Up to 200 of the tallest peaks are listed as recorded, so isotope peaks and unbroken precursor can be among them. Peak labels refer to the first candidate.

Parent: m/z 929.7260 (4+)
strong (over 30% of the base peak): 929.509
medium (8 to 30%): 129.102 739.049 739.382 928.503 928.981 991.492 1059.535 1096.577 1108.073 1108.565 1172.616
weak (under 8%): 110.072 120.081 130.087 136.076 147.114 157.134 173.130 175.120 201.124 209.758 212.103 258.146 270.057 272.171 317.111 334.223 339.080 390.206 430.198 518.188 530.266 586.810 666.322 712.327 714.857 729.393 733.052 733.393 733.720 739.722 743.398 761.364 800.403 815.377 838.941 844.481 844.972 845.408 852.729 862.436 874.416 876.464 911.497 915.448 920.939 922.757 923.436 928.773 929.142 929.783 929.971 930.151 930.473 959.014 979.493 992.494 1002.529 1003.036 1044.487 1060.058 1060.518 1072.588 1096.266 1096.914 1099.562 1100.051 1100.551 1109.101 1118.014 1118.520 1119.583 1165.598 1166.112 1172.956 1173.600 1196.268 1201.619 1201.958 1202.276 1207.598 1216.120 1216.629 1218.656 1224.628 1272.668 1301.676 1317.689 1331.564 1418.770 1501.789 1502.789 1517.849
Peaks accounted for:
175.120 → y1 +R
390.206 → y3 +TN
666.322 → y5 +FE
991.492 → y8 +PID
1119.583 → y9 +K
1218.656 → y10 +V
1418.770 → y12 +TV
1517.849 → y13 +V
844.481 → y15²⁺ +GL
959.014 → y17²⁺ +ND
1002.529 → y18²⁺ +S
1108.073 → y20²⁺ +PN
739.049 → y20³⁺
1165.598 → y21²⁺ +D
1216.120 → y22²⁺ +T
1272.668 → y23²⁺ +L
1096.266 → y30³⁺
1201.619 → y34³⁺
201.124 → b2 +IS
258.146 → b3 +G
430.198 → b5 +GD
1059.535 → b11
530.266 → b11²⁺
1172.616 → b12 +I
586.810 → b12²⁺
1501.789 → b15 +LTD
1099.562 → y20-NH3²⁺
1207.598 → y22-NH3²⁺
173.130 → a2
212.103 → internal-PN
317.111 → internal-SND
120.081 → immonium F
739.382 → y20³⁺+i
739.722 → y20³⁺+2i
992.494 → y8+i
1003.036 → y18²⁺+i
1108.565 → y20²⁺+i
1201.958 → y34³⁺+i
1216.629 → y22²⁺+i
1502.789 → b15+i
Call: ISGGDPTGRFAILTDPNSNDGLVTVVKPIDFETNR, high, 99%
Mods: none | Molecular formula: C162H259N45O55 | Precursor mass error: -2.8 ppm | Explained intensity: 41% | Bond coverage: 20 of 34 | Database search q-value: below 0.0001 | Neutral mass: 3714.875 Da | Order taken from the database: G4-D5, P6-A11, P16-N17, N19-D20, G21-L22, T24-V25, P28-D30, F31-E32, T33-N34

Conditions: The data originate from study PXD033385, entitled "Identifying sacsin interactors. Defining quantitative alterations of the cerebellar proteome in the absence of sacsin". The study covers Homo sapiens and Mus musculus. Sample details: strain: C57BL/6; material: cerebellum; genotype: wild type; extract: whole tissue lysate (8 M urea); method: Orbitrap Exploris 480. Proteins were subjected to digestion with trypsin. The fragmentation method was HCD.